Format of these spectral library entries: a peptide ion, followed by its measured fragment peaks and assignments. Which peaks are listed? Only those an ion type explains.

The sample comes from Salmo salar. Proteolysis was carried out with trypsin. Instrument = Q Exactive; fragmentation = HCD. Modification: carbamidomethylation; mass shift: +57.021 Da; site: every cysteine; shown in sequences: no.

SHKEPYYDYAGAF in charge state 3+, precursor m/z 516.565
101.071  2% AG-CO internal,
110.072  6% immonium H,
120.081  100% immonium F,
129.066  4% AG internal,
136.076  52% immonium Y,
166.086  61% y1,
197.104  1% a2,
207.113  5% YA-CO internal,
225.098  12% b2,
233.129  6% PY-CO internal,
235.106  3% YA internal,
237.124  4% y2,
251.102  7% YD-CO internal,
261.122  4% PY internal,
279.097  6% YD internal,
292.129  1% YAG internal,
353.193  1% b3,
371.678  1% b6^2+,
424.185  1% PYY internal,
442.160  1% YYD internal,
453.211  2% b7^2+,
482.236  2% b4,
510.724  4% b8^2+,
539.212  4% PYYD internal,
592.253  3% b9^2+,
1020.443  2% b8
Confidence: confident

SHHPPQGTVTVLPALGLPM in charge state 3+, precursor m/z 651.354
110.072  6% immonium H,
141.103  5% PA-CO internal,
143.119  2% LG-CO internal,
150.058  1% y1,
169.098  10% PA internal,
171.113  1% LG internal,
201.125  2% TV internal,
211.145  1% LP internal,
225.099  2% b2,
226.120  2% PQ internal,
247.112  100% y2,
282.183  6% LPA internal,
323.172  1% PPQ internal,
339.205  10% PALG internal,
344.147  2% b3-H2O,
362.159  2% b3,
452.290  3% PALGL internal,
471.235  2% b9^2+,
512.755  9% b10-H2O^2+,
521.764  4% b10^2+,
562.287  8% b11-H2O^2+,
571.294  10% b11^2+,
618.834  1% b12-H2O^2+,
627.835  11% b12^2+,
676.361  2% b13^2+,
676.863  3% b13^2+ M+1,
702.870  1% b14-H2O^2+,
711.877  2% b14^2+,
787.919  1% b16-H2O^2+,
796.932  3% b16^2+,
941.453  1% b9,
1141.573  4% b11,
1254.675  5% b12
Confidence: confident